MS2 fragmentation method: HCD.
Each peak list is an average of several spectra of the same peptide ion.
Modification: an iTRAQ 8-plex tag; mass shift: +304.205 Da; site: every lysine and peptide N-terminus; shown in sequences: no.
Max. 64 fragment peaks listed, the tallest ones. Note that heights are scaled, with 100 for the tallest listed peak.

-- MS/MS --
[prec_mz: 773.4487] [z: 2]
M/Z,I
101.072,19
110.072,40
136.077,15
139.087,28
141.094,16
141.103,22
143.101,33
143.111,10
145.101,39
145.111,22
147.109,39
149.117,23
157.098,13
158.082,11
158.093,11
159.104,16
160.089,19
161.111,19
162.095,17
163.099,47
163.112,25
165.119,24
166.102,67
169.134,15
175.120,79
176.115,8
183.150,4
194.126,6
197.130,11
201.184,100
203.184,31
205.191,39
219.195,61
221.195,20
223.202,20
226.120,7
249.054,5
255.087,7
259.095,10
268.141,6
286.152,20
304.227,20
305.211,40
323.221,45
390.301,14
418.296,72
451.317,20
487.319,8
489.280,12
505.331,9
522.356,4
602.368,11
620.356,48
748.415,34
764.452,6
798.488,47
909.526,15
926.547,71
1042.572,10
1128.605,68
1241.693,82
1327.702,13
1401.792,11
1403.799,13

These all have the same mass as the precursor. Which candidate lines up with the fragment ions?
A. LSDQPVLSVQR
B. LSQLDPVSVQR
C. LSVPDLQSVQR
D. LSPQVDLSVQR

A. Matched ions (b and y): 10 for A, 5 for B, 5 for C and 6 for D.

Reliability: 0.99
Assignments: imm Q at 101.072 | y1-NH3 at 158.093 | y1 at 175.120 | y2-NH3 at 286.152 | intact tag at 305.211 | a1 at 390.301 | b1 at 418.296 | b2-H2O at 487.319 | y4 at 489.280 | b2 at 505.331 | y5 at 602.368 | b3 at 620.356 | b4 at 748.415 | prec-H2O^2 at 764.452 | y7 at 798.488 | y8-NH3 at 909.526 | y8 at 926.547 | y10 at 1128.605